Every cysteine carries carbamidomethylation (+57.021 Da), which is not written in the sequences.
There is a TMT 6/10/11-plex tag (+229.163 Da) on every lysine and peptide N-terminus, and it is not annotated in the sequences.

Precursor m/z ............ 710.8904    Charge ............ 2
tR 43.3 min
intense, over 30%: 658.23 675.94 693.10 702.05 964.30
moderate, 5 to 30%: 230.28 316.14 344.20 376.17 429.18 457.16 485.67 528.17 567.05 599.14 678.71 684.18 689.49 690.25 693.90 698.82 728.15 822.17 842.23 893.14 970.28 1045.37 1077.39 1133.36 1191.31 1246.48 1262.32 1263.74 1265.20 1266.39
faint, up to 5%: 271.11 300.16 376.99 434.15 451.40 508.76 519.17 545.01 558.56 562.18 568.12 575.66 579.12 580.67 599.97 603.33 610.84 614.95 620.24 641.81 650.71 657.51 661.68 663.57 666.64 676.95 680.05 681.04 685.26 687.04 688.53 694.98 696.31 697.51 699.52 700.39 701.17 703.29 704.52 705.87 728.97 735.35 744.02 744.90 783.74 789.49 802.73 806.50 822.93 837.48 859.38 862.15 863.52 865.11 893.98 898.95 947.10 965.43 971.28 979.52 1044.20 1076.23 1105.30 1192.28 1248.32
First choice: NLAAENQYLR (confidence 0.99)
PTMs: only the fixed ones; Calculated monoisotopic mass: 1419.7673 Da; Share of listed intensity explained: 49%; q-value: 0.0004; Protein: Cell cycle progression protein 1 (Ccpg1, Q640L3); Protein's organism: Mus musculus; Order not shown by the fragments: none
Matched peaks:
  579.12 y4
  693.10 y5
  822.17 y6
  893.14 y7
  964.30 y8
  1077.39 y9
  344.20 b1
  457.16 b2
  528.17 b3
  599.14 b4
  728.15 b5
  842.23 b6
  970.28 b7
  1133.36 b8
  1246.48 b9
  434.15 y3-NH3
  429.18 a2
  702.05 parent-H2O²⁺
  599.97 b4 13C
  693.90 y5 13C
  728.97 b5 13C
  893.98 y7 13C
  965.43 y8 13C
  971.28 b7 13C

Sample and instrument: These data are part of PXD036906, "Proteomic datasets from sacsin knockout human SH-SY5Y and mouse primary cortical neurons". Source species: Mus musculus. The peptides come from proteins digested with trypsin. For these spectra the fragmentation method was CID. Expect fragment mass errors of up to 0.5 m/z.